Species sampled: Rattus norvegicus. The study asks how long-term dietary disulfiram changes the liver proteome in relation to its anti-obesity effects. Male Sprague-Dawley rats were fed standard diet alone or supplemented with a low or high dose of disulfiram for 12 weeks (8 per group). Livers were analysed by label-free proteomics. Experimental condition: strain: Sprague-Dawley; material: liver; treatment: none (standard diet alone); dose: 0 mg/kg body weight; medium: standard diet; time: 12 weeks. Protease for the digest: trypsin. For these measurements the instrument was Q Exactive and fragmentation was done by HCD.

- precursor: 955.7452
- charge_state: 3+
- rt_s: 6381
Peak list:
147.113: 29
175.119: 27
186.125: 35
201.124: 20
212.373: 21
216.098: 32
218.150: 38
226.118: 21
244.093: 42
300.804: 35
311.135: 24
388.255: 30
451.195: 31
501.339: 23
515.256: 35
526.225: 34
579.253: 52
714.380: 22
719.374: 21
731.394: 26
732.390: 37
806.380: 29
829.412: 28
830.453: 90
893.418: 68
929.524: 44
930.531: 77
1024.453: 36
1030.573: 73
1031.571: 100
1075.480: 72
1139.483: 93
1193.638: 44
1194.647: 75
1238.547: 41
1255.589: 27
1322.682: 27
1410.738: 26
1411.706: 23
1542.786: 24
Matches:
1. EAQNTC[+57.0215]AM[+15.9949]LTTFNEVDMSNIQEM[+15.9949]R (0.90)
Modified residues: carbamidomethylation on C6, oxidation on M8 and oxidation on M23 | Formula: C114H185N33O45S4 | Calculated mass: 2864.2085 Da | Mass error: +1.8 ppm | Cleavages seen: 8 of 23 | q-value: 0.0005 | From protein: Dihydrolipoyllysine-residue succinyltransferase component of 2-oxoglutarate dehydrogenase complex, mitochondrial (Dlst, Q01205) | Organism: Rattus norvegicus | Order not fixed by the main ion series: E1-E14, N19-I20, E22-M23
Marked peaks: 175.12 y1, 451.20 y3, 579.25 y4, 806.38 y6, 893.42 y7, 1024.45 y8, 1139.48 y9, 1238.55 y10, 515.26 y4-CH4SO, 829.41 y7-CH4SO, 1075.48 y9-CH4SO, 311.14 b3-H2O, 526.23 b5-H2O
Likely interfering peptide: GKPIHHFISTSTFSQYTVVDDIAVAK/3 at m/z 954.50, with 147.11 y1, 186.13 b2, 218.15 y2, 388.26 y4, 501.34 y5, 731.39 y7, 929.52 y9, 930.53 b8, 1030.57 y10, 1193.64 y11